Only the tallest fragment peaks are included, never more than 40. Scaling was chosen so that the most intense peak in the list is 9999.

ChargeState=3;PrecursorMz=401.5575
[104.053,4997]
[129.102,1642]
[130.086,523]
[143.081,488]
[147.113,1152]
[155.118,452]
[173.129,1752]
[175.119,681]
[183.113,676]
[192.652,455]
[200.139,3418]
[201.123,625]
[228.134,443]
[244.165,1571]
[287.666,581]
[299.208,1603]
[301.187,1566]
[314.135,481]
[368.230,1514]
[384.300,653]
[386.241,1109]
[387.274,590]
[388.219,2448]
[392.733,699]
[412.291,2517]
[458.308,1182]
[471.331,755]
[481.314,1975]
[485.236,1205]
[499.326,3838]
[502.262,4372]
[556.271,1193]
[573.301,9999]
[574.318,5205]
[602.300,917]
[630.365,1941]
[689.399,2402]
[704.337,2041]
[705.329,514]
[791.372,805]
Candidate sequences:
  KGIISMANSGPK - confident, 99%
Modifications: none
Molecular formula: C51H91N15O16S
Precursor error: +1.5 ppm
Intensity explained: 70%
Bond coverage: 9 of 11
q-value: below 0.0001
Protein: peptidylprolyl isomerase (Celly_0268, F0RH65)
Location: 122-133
Organism: Cellulophaga lytica
Neutral mass: 1201.651 Da
Residues the ladder does not order: K1-I3
Fragment annotation: 104.053 (Imm-M) | 129.102 (y1-H2O) | 130.086 (y1-NH3) | 147.113 (y1) | 173.129 (int(IS-CO)) | 183.113 (int(IS-H2O)) | 201.123 (int(IS)) | 244.165 (y2) | 299.208 (b3) | 301.187 (y3) | 384.300 (a4) | 388.219 (y4) | 412.291 (b4) | 471.331 (a5) | 481.314 (b5-H2O) | 485.236 (y5-NH3) | 499.326 (b5) | 502.262 (y5) | 556.271 (y6-NH3) | 573.301 (y6) | 630.365 (b6) | 704.337 (y7) | 791.372 (y8)

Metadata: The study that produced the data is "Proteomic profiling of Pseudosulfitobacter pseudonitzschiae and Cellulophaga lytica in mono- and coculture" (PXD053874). The study's record names Cellulophaga lytica and Pseudosulfitobacter pseudonitzschiae. Conditions of this sample: material: cells from agar colonies; medium: RMAR agar (1.2% agar). Peptides were generated by digestion with trypsin. The peptide ions were fragmented by HCD; the mass spectrometer was Orbitrap Exploris 480.